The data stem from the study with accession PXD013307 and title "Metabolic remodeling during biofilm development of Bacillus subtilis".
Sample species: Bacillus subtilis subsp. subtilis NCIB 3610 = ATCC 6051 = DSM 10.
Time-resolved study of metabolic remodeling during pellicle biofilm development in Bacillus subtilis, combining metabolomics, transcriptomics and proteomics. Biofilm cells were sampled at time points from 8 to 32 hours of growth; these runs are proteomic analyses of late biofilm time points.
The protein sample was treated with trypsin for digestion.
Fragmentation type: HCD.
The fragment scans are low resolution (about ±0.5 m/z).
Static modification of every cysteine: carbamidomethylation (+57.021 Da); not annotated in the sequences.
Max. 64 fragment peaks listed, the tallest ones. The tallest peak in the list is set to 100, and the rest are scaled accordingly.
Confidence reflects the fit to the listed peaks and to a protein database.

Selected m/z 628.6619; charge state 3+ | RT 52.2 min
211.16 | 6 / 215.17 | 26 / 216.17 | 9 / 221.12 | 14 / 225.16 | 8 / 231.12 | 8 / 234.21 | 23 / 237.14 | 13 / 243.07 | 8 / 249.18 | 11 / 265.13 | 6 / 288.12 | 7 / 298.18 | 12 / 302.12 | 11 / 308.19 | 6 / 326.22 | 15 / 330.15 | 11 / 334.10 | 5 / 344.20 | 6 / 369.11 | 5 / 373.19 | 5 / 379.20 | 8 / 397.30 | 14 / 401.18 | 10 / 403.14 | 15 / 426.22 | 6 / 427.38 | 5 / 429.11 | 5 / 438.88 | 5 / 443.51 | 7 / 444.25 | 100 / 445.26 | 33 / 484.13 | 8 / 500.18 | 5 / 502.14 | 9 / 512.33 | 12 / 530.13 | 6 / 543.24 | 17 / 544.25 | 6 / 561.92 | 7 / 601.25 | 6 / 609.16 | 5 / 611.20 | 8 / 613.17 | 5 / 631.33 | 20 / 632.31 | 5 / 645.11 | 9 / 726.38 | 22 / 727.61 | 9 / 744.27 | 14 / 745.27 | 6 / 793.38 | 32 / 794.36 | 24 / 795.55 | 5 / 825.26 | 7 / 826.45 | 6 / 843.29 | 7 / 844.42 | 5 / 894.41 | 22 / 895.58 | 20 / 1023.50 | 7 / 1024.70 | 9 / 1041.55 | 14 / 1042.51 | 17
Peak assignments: y(2) +SK at 234.21, y(4) +PL at 444.25, y(5) +V at 543.24, y(7) +YS at 793.38, y(8) +T at 894.41, y(9) +F at 1041.55, b(2) +EL at 243.07, b(3) +T at 344.20, b(5) +AD at 530.13, b(6) +D at 645.11, b(7) +V at 744.27, b(8) +V at 843.29, y(3)-NH3 at 330.15, y(4)-H2O at 426.22, y(9)-H2O at 1023.50, b(2)-H2O at 225.16, b(3)-H2O at 326.22, a(2) at 215.17, y(9)-H2O^2+ or b(5)-H2O at 512.33, y(13)-H2O^2+ or b(7)-H2O at 726.38, y(4) isotope at 445.26, y(5) isotope at 544.25, b(7) isotope at 745.27, b(8) isotope at 844.42
Peptide matches:
1) ELTADDVVFTYSVPLSK (firm, 99%)
Mods: none | Chemical formula: C86H134N18O29 | Monoisotopic mass: 1882.9564 Da | Intensity explained: 54% | Bond coverage: 11 of 16 | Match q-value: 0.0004 | Protein match: Oligopeptide-binding protein AppA (appA, P42061) | Residues the ladder does not order: E1-L2, A4-D5, Y11-S12, P14-L15, S16-K17